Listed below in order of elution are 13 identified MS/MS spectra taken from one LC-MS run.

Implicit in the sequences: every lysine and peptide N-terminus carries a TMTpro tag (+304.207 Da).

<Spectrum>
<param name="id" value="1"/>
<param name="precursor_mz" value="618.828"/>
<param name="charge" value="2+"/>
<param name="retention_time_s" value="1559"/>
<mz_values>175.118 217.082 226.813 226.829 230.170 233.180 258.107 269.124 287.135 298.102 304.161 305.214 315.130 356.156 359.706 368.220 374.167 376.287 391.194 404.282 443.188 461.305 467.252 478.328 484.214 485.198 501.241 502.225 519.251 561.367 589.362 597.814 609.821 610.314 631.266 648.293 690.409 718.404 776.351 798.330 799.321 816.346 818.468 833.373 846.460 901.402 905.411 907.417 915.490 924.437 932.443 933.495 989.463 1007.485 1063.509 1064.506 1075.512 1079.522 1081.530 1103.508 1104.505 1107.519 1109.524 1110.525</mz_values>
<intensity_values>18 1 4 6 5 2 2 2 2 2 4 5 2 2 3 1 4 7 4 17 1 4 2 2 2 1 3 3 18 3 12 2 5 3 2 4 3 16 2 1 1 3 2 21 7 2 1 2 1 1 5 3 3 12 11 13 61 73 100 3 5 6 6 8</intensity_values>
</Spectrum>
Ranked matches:
  VGQEQSER 99%
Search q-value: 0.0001
Measured neutral mass: 1235.641 Da
Assignments:
175.118  y1
304.161  y2
391.194  y3
519.251  y4
648.293  y5
776.351  y6
833.373  y7
404.282  b1
461.305  b2
589.362  b3
718.404  b4
846.460  b5
933.495  b6
287.135  y2-NH3
374.167  y3-NH3
501.241  y4-H2O
502.225  y4-NH3
631.266  y5-NH3
816.346  y7-NH3
915.490  b6-H2O
376.287  a1
561.367  a3
690.409  a4
818.468  a5
609.821  prec-H2O²⁺
610.314  prec-NH3²⁺
315.130  int GQE
443.188  int GQEQ
305.214  tag ion

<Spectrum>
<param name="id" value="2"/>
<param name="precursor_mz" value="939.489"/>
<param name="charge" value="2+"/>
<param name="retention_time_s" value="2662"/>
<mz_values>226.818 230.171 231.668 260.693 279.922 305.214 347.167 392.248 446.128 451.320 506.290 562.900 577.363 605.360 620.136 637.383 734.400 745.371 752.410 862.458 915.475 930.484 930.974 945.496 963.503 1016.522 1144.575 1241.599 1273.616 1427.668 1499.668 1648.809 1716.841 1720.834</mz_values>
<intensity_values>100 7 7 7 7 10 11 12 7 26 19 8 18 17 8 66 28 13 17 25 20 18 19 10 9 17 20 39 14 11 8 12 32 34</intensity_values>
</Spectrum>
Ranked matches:
  SNVEQTYDGEK 99%
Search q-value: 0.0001
Measured neutral mass: 1876.963 Da
Assignments:
451.320  y1
637.383  y3
752.410  y4
915.475  y5
1016.522  y6
1144.575  y7
1273.616  y8
392.248  b1
506.290  b2
605.360  b3
734.400  b4
862.458  b5
963.503  b6
1241.599  b8
1427.668  b10
945.496  b6-H2O
577.363  a3
930.484  prec-H2O²⁺
930.974  prec-NH3²⁺
305.214  tag ion

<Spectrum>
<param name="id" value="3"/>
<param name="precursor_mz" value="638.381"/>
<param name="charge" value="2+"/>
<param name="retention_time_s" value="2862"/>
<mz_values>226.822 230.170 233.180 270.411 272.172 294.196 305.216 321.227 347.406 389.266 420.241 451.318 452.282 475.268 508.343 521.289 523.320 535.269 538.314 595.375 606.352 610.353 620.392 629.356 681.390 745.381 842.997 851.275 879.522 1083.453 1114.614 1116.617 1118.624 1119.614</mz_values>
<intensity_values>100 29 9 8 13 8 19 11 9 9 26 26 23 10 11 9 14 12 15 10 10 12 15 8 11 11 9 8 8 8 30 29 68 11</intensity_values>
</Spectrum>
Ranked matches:
  FASASGK 99%
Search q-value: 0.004
Measured neutral mass: 1274.747 Da
Assignments:
451.318  y1
508.343  y2
595.375  y3
452.282  b1
523.320  b2
610.353  b3
681.390  b4
305.216  tag ion

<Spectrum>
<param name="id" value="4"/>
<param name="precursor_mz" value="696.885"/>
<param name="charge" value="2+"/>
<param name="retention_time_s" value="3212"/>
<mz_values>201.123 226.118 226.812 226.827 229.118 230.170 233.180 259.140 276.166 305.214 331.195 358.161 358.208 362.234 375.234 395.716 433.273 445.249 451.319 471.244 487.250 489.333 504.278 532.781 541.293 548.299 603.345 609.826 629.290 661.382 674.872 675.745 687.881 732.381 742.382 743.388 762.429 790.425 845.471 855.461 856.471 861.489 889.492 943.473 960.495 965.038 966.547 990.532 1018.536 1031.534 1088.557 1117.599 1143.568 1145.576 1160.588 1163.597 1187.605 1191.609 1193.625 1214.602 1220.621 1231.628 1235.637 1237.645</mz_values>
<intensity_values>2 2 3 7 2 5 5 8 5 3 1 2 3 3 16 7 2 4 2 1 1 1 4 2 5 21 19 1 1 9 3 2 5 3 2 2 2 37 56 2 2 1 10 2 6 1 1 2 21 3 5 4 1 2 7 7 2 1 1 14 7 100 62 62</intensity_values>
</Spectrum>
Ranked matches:
  GADLEVEVTR 99%
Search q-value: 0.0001
Measured neutral mass: 1391.755 Da
Assignments:
276.166  y2
375.234  y3
504.278  y4
603.345  y5
732.381  y6
845.471  y7
960.495  y8
1031.534  y9
362.234  b1
433.273  b2
548.299  b3
661.382  b4
790.425  b5
889.492  b6
1018.536  b7
1117.599  b8
259.140  y2-NH3
358.208  y3-NH3
487.250  y4-NH3
943.473  y8-NH3
762.429  a5
687.881  prec-H2O²⁺
201.123  int VT
229.118  int DL
358.161  int DLE
471.244  int LEVE
305.214  tag ion

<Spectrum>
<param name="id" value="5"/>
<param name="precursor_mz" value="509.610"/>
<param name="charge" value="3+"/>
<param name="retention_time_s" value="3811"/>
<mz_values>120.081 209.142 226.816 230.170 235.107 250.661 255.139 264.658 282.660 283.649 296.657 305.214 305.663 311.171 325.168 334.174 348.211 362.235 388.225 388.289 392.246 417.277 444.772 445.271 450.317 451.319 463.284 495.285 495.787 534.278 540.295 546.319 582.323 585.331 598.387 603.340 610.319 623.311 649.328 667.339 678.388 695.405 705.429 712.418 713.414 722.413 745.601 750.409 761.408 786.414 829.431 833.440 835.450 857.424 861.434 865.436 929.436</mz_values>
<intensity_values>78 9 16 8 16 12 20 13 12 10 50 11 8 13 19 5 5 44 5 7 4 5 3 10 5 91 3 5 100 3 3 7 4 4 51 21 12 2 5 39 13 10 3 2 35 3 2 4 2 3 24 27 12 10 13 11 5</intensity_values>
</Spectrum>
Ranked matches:
  GM(+15.99)TGFDFK 99%
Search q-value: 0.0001
Measured neutral mass: 1525.808 Da
Assignments:
451.319  y1
598.387  y2
713.414  y3
362.235  b1
610.319  b3
667.339  b4
929.436  b6
695.405  y3-H2O
445.271  b2-CH4SO
546.319  b3-CH4SO
603.340  b4-CH4SO
649.328  b4-H2O
750.409  b5-CH4SO
865.436  b6-CH4SO
582.323  a3
120.081  imm(F)
305.214  tag ion

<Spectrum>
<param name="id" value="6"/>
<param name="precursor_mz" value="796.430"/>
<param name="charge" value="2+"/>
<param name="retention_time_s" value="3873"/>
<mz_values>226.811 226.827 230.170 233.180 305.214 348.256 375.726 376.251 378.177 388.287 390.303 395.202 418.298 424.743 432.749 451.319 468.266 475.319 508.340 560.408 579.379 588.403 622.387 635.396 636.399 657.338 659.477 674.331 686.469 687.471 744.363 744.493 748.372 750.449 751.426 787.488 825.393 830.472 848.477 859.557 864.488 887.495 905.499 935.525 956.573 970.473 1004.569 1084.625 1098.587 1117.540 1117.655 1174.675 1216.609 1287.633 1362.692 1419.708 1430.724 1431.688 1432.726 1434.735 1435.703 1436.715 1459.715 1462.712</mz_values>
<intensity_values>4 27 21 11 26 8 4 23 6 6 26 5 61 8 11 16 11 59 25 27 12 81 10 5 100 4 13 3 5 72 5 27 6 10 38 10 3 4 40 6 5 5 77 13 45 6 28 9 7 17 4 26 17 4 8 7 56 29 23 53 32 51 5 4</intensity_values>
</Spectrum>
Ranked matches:
  AVFQNAYVGYR 90%
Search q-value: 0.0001
Measured neutral mass: 1590.845 Da
Assignments:
395.202  y3
657.338  y5
970.473  y8
1117.540  y9
1216.609  y10
376.251  b1
475.319  b2
622.387  b3
750.449  b4
864.488  b5
935.525  b6
1098.587  b7
378.177  y3-NH3
825.393  y7-NH3
348.256  a1
305.214  tag ion

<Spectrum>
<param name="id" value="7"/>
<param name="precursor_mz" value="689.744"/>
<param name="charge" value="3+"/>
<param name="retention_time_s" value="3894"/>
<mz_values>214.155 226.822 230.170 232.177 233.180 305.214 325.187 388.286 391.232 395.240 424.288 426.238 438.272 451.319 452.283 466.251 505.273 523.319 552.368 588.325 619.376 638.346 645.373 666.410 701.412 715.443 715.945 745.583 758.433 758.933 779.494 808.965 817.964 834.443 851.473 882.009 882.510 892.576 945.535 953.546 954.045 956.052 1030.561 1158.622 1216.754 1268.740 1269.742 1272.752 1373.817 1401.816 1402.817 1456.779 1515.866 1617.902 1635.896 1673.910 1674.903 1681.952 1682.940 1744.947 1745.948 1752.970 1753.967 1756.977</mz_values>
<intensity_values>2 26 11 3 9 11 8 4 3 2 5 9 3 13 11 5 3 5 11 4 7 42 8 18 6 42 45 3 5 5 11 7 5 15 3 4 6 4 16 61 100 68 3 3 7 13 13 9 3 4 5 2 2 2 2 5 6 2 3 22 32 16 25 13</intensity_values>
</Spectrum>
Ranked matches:
  FADGRPVQLINTK 99%
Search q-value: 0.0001
Measured neutral mass: 2066.210 Da
Assignments:
451.319  y1
552.368  y2
666.410  y3
779.494  y4
892.576  y5
1216.754  y8
715.443  y10²⁺
452.283  b1
523.319  b2
638.346  b3
851.473  b5
426.238  b5²⁺
588.325  b8²⁺
1401.816  b10
701.412  b10²⁺
1515.866  b11
758.433  b11²⁺
834.443  b5-NH3
466.251  b6-NH3²⁺
1030.561  b7-NH3
1158.622  b8-NH3
424.288  a1
1373.817  a10
325.187  int PVQ
438.272  int PVQL
305.214  tag ion
715.945  y10²⁺ M+1
758.933  b11²⁺ M+1
1402.817  b10 M+1

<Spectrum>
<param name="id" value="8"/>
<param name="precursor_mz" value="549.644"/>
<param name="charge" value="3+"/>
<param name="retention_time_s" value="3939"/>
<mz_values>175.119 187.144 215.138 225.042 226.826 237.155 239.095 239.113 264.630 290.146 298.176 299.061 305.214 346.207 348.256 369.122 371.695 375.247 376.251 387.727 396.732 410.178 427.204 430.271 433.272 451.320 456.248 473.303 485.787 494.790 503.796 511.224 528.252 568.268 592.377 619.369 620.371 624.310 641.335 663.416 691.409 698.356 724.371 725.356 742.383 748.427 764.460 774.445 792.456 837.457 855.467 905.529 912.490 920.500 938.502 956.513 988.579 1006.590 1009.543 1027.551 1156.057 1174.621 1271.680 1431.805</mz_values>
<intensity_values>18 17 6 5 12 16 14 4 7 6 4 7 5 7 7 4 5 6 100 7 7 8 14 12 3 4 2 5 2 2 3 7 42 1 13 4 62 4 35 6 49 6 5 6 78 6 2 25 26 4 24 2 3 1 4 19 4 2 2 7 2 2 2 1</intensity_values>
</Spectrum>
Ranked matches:
  APFATLTITHDR 99%
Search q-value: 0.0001
Measured neutral mass: 1645.910 Da
Assignments:
175.119  y1
290.146  y2
427.204  y3
528.252  y4
264.630  y4²⁺
641.335  y5
742.383  y6
371.695  y6²⁺
855.467  y7
956.513  y8
1027.551  y9
1174.621  y10
1271.680  y11
376.251  b1
473.303  b2
620.371  b3
691.409  b4
792.456  b5
1006.590  b7
410.178  y3-NH3
511.224  y4-NH3
624.310  y5-NH3
724.371  y6-H2O
725.356  y6-NH3
837.457  y7-H2O
938.502  y8-H2O
1009.543  y9-H2O
774.445  b5-H2O
988.579  b7-H2O
348.256  a1
592.377  a3
663.416  a4
764.460  a5
187.144  int TL-CO
215.138  int TL
239.113  int TH
305.214  tag ion

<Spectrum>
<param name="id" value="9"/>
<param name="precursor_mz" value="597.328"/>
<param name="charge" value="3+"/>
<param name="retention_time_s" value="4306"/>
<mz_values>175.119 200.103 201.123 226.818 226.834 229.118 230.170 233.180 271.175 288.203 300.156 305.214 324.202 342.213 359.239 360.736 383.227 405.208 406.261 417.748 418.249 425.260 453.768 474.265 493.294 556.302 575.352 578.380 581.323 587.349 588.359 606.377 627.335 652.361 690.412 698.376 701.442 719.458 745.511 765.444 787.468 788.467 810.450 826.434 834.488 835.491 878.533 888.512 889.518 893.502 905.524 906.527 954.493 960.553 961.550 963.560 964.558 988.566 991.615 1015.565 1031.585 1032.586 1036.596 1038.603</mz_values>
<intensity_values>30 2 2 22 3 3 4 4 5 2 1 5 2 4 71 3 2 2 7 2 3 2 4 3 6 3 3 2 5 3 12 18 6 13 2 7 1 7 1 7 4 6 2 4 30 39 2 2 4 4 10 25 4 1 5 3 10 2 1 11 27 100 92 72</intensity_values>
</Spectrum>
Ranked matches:
  FEALAGAQAAMIHR 90%
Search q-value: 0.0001
Measured neutral mass: 1788.962 Da
Assignments:
175.119  y1
425.260  y3
556.302  y4
627.335  y5
698.376  y6
826.434  y7
954.493  y9
581.323  b2
652.361  b3
765.444  b4
893.502  b6
405.208  y7-NH3²⁺
305.214  tag ion
Likely co-fragmented peptide: TSLLDAIR, 2+, precursor 596.86. Ions: y2 288.203, y3 359.239, y4 474.265, b2 493.294, y5 587.349, b3 606.377, b4 719.458, y7 787.468, b5 834.488, b6 905.524

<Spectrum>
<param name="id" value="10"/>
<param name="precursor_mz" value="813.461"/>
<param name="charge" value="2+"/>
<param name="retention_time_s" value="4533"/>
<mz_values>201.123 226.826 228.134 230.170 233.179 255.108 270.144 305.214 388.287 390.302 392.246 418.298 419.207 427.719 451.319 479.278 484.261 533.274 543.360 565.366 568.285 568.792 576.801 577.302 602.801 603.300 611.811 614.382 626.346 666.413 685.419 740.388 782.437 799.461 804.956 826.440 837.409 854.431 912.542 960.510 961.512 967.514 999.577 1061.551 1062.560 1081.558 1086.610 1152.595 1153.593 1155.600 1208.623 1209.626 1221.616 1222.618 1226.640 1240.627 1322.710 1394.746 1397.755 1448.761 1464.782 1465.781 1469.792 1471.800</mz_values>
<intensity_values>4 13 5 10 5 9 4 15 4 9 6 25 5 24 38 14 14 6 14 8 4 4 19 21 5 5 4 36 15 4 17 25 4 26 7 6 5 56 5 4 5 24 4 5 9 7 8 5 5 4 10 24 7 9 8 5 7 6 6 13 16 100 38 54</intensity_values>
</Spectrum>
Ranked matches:
  LFTSNSEAAILR 90%
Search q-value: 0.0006
Measured neutral mass: 1624.907 Da
Assignments:
543.360  y5
960.510  y9
1061.551  y10
1208.623  y11
418.298  b1
565.366  b2
666.413  b3
390.302  a1
804.956  prec-NH3²⁺
305.214  tag ion
961.512  y9 M+1
Likely co-fragmented peptide: SSFNNINASISSINAYK, 3+, precursor 813.44. Ions: y1 451.319, b2 479.278, y2 614.382, b3 626.346, y3 685.419, b4 740.388, y4 799.461, b5 854.431, y5 912.542, b6 967.514, y6 999.577, b7 1081.558, y7 1086.610, b8 1152.595, y11 1471.800

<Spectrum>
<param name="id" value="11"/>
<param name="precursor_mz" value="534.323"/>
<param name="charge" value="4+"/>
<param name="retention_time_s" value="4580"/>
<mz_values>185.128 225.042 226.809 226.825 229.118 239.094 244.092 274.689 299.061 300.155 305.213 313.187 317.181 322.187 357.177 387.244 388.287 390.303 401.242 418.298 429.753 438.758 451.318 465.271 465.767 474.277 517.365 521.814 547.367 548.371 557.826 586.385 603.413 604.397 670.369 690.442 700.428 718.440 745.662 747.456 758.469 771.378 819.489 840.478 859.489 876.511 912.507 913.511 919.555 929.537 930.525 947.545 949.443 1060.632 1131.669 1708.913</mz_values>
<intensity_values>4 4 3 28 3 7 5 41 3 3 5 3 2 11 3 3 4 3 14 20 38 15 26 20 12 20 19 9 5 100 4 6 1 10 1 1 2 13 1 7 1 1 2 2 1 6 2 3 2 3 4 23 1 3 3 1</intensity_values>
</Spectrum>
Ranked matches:
  IVSNTGALALDQVPK 99%
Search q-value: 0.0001
Measured neutral mass: 2133.263 Da
Assignments:
451.318  y1
548.371  y2
274.689  y2²⁺
418.298  b1
517.365  b2
604.397  b3
718.440  b4
819.489  b5
876.511  b6
947.545  b7
1060.632  b8
1131.669  b9
758.469  y4-NH3
586.385  b3-H2O
700.428  b4-H2O
859.489  b6-NH3
929.537  b7-H2O
930.525  b7-NH3
390.303  a1
690.442  a4
919.555  a7
185.128  int AL
229.118  int LD
244.092  int DQ
300.155  int ALD
313.187  int GALA
357.177  int LDQ
305.213  tag ion

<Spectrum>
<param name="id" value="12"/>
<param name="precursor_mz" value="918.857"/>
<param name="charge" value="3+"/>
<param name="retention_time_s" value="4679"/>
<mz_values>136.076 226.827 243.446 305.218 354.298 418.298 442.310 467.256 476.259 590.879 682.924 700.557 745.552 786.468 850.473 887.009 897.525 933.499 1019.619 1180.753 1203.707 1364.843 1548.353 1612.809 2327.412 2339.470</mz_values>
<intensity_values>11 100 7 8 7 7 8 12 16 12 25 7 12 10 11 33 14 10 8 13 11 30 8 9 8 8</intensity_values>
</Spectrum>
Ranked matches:
  LM(+15.99)DAVTYYLPSPAEKK 90%
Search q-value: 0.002
Measured neutral mass: 2753.549 Da
Assignments:
442.310  y2²⁺
1180.753  y5
590.879  y5²⁺
1364.843  y7
682.924  y7²⁺
418.298  b1
850.473  b5
786.468  b5-CH4SO
933.499  b6-H2O
897.525  prec-CH4SO³⁺
136.076  imm(Y)

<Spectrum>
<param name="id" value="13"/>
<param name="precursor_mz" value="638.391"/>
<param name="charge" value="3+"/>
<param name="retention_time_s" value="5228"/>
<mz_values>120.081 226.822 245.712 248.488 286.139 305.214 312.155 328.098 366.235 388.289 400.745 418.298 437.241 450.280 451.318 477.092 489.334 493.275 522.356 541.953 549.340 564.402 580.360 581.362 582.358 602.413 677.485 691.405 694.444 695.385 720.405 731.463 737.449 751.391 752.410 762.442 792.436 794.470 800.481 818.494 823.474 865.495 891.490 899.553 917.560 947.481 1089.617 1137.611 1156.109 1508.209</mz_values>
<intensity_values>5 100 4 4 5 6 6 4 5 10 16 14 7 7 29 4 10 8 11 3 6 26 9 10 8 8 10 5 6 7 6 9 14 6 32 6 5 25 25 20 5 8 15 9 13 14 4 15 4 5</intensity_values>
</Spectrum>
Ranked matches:
  LYGVGIDDVLIK 99%
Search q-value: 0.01
Measured neutral mass: 1912.151 Da
Assignments:
451.318  y1
564.402  y2
677.485  y3
418.298  b1
581.362  b2
737.449  b4
794.470  b5
1137.611  b8
286.139  int GID
305.214  tag ion

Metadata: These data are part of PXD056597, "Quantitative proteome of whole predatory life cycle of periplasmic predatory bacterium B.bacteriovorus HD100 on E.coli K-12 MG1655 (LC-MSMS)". The sample material stems from Bdellovibrio bacteriovorus HD100. The sample: strain: HD100 and K-12 MG1655; material: cell pellet; genotype: wild type; medium: Ca/HEPES buffer. The peptides result from digestion with trypsin. Instrument: Orbitrap Fusion Lumos.